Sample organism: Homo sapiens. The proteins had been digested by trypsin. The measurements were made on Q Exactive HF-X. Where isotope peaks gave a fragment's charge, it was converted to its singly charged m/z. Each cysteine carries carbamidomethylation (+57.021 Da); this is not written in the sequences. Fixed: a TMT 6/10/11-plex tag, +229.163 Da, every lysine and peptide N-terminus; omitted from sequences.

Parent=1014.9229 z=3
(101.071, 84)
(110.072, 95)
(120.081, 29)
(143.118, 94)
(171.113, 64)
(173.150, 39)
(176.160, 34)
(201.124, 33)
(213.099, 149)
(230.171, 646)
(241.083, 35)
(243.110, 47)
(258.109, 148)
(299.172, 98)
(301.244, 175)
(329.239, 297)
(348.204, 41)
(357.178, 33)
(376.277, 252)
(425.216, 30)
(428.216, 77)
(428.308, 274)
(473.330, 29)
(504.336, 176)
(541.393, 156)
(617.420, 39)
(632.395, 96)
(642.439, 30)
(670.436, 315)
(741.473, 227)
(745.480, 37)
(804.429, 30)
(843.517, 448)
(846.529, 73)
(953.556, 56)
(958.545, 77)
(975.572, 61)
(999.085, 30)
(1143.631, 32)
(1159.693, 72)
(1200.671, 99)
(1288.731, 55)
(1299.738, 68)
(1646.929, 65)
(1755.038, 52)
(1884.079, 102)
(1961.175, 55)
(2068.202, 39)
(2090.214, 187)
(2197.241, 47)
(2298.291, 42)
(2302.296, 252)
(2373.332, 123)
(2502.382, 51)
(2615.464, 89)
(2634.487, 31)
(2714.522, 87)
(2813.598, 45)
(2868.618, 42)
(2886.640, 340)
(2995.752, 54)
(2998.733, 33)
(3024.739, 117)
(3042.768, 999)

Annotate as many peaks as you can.
immonium Q at 101.071, intact tag at 230.171, a_1+ at 301.244, b_1+ at 329.239, y_1+ at 376.277, b_2+ at 428.308, y_2+ at 504.336, b_3+ at 541.393, y_3+ at 632.395, a_4+ at 642.439, b_4+ at 670.436, b_5+ at 741.473, y_4+ at 745.480, y_5+ at 846.529, b_7+ at 953.556, y_6-NH3+ at 958.545, y_6+ at 975.572, b_14++ at 999.085, y_8+ at 1159.693, y_9+ at 1288.731, b_12+ at 1755.038, b_13+ at 1884.079, y_13+ at 1961.175, b_15+ at 2068.202, y_14+ at 2090.214, b_16+ at 2197.241, b_17+ at 2298.291, y_16+ at 2302.296, y_17+ at 2373.332, y_18+ at 2502.382, y_19+ at 2615.464, y_20+ at 2714.522, p+ at 3042.768

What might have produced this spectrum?
VVLEAPDETTLKELAETLQQK
Confidence in the match: confident, 99%
Other contenders: -

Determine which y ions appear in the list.
y1, y2, y3, y4, y5, y6, y8, y9, y13, y14, y16, y17, y18, y19 and y20.

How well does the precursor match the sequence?
The error is 0.0 ppm, given a calculated m/z of 1014.9229.

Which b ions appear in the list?
b1, b2, b3, b4, b5, b7, b12, b13, b14, b15, b16 and b17.